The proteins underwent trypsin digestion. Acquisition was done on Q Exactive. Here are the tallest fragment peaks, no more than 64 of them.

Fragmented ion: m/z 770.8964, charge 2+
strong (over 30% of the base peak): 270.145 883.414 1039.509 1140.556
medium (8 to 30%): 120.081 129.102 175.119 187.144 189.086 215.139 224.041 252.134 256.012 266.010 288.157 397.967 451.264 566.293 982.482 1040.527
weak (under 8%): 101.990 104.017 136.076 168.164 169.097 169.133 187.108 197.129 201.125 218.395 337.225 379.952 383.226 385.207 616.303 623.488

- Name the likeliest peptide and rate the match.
  VSTITGVSTEDIYR, 0.99

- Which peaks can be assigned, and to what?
  1140.556: y10 | 270.145: b3-H2O | 883.414: y7 | 1039.509: y9 | 187.144: TI-CO internal | 175.119: y1 | 215.139: TI internal | 288.157: b3 | 451.264: y3 | 982.482: y8 | 189.086: ST internal | 566.293: y4 | 169.097: b2-H2O | 187.108: b2 | 197.129: TI-H2O internal | 383.226: b4-H2O | 136.076: immonium Y

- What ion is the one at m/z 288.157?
  The peak at m/z 288.157 comes from b3, that is, the first 3 residues (VST), charge 1+.

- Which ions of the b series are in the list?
  b2 and b3.